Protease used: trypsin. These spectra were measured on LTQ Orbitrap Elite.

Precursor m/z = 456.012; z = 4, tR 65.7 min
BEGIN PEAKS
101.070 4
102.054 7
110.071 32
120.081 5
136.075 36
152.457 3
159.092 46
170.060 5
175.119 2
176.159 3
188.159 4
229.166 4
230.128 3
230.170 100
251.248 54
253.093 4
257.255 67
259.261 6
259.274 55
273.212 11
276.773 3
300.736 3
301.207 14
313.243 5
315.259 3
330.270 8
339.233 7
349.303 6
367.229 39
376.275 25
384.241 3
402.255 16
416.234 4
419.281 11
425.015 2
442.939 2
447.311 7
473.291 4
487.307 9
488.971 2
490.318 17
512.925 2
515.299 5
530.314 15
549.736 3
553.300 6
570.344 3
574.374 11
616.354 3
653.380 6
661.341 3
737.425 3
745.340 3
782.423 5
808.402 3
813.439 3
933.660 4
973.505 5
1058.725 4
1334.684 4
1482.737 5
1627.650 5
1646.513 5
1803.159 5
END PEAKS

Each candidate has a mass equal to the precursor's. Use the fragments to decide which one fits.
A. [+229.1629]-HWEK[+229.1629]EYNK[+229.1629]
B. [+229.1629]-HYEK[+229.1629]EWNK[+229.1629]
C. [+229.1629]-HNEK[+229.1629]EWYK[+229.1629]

Choose A, [+229.1629]-HWEK[+229.1629]EYNK[+229.1629]. Ion types: b and y; matched: 6 for A, 3 for B and 2 for C.

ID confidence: 0.99
Peak annotations: 376.28 [y1], 490.32 [y2], 653.38 [y3], 782.42 [y4], 570.34 [y5(2+)], 367.23 [b1], 473.29 [y2-NH3], 339.23 [a1], 616.35 [internal EK[+229.1629]E], 102.05 [E immonium], 110.07 [H immonium], 136.08 [Y immonium], 159.09 [W immonium], 230.17 [cleaved tag]